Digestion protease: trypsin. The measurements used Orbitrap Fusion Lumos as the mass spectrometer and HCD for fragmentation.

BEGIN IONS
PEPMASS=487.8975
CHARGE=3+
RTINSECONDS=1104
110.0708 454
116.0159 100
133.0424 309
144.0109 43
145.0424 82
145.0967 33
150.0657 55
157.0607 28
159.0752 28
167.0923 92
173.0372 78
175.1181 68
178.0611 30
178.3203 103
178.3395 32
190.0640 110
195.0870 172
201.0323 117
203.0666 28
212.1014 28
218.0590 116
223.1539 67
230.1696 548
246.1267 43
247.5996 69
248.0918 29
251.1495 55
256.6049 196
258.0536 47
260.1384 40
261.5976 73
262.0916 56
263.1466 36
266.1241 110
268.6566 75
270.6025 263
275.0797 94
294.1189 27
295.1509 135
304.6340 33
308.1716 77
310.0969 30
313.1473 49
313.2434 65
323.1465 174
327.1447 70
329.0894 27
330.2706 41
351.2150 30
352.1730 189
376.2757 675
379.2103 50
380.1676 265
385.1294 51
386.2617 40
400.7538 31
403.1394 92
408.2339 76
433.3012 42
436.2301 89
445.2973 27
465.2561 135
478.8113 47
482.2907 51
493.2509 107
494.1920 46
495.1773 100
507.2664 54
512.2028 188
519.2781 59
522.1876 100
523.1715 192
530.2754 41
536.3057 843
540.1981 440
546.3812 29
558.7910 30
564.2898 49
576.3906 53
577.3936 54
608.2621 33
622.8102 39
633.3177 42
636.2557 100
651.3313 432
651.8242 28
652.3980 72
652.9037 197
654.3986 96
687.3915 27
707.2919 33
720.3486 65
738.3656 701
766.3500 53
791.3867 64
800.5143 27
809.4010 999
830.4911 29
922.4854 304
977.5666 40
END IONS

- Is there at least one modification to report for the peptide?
  Yes, the following: carbamidomethylation on C1, carbamidomethylation on C11 and a TMT 6/10/11-plex tag on K12.

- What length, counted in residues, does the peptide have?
  12 residues in total.

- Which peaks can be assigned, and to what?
  376.2757 y1 | 536.3057 y2 | 268.6566 y2^2 | 651.3313 y3 | 738.3656 y4 | 809.4010 y5 | 922.4854 y6 | 530.2754 y7^2 | 558.7910 y8^2 | 622.8102 y10^2 | 218.0590 b2 | 275.0797 b3 | 403.1394 b5 | 540.1981 b6 | 270.6025 b6^2 | 327.1447 b7^2 | 519.2781 y2-NH3 | 633.3177 y3-H2O | 720.3486 y4-H2O | 791.3867 y5-H2O | 385.1294 b5-H2O | 522.1876 b6-H2O | 261.5976 b6-H2O^2 | 133.0424 a1 | 190.0640 a2 | 512.2028 a6 | 159.0752 internal AS | 167.0923 internal GH-CO | 195.0870 internal GH | 203.0666 internal SD | 223.1539 internal HI-CO | 251.1495 internal HI | 266.1241 internal AGH | 308.1716 internal GHI | 323.1465 internal GAGH | 379.2103 internal AGHI | 110.0708 imm H | 230.1696 intact tag

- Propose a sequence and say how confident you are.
  C[+57.0215]GGAGHIASDC[+57.0215]K[+229.1629] (99%)

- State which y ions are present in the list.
  y1, y2, y3, y4, y5, y6, y7, y8 and y10.